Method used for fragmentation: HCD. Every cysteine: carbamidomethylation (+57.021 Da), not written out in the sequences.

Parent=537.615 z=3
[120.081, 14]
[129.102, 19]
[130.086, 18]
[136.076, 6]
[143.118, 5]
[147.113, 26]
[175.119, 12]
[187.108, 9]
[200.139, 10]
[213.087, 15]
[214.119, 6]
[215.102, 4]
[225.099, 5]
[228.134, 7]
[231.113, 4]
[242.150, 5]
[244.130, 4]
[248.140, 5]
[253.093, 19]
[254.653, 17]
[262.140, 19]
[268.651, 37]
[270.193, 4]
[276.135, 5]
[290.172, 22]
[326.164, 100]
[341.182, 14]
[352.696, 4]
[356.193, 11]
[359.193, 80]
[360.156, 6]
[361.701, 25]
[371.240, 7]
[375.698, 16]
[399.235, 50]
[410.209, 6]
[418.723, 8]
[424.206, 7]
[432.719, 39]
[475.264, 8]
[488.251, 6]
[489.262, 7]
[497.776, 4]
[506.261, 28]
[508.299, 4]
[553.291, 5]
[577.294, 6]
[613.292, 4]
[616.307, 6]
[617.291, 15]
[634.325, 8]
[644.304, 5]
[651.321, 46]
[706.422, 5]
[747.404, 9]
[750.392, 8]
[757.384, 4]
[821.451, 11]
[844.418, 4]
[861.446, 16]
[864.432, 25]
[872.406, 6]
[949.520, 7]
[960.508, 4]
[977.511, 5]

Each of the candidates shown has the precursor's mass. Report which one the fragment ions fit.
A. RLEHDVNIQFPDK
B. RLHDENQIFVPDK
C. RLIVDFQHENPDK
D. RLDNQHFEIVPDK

Answer: A

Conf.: 99%
Peak assignments:
- imm(F), 120.08
- y1-H2O, 129.10
- y1-NH3, 130.09
- y1, 147.11
- internal-DV-CO, 187.11
- internal-NI-CO, 200.14
- internal-PD, 213.09
- internal-VN, 214.12
- internal-DV, 215.10
- internal-HD-CO, 225.10
- internal-NI, 228.13
- internal-IQ, 242.15
- y2-H2O, 244.13
- internal-QF-CO, 248.14
- internal-HD, 253.09
- y2, 262.14
- b4 2+, 268.65
- b2, 270.19
- internal-QF, 276.14
- b5 2+, 326.16
- y3-H2O, 341.18
- internal-NIQ, 356.19
- y3, 359.19
- internal-FPD, 360.16
- a3, 371.24
- b6 2+, 375.70
- b3, 399.24
- b7-NH3 2+, 424.21
- b7 2+, 432.72
- y4-H2O, 488.25
- b8 2+, 489.26
- y4, 506.26
- b9 2+, 553.29
- y5-H2O, 616.31
- y5-NH3, 617.29
- y5, 634.33
- b5, 651.32
- y6, 747.40
- b6, 750.39
- y7-NH3, 844.42
- y7, 861.45
- b7, 864.43
- a8, 949.52
- y8, 960.51
- b8, 977.51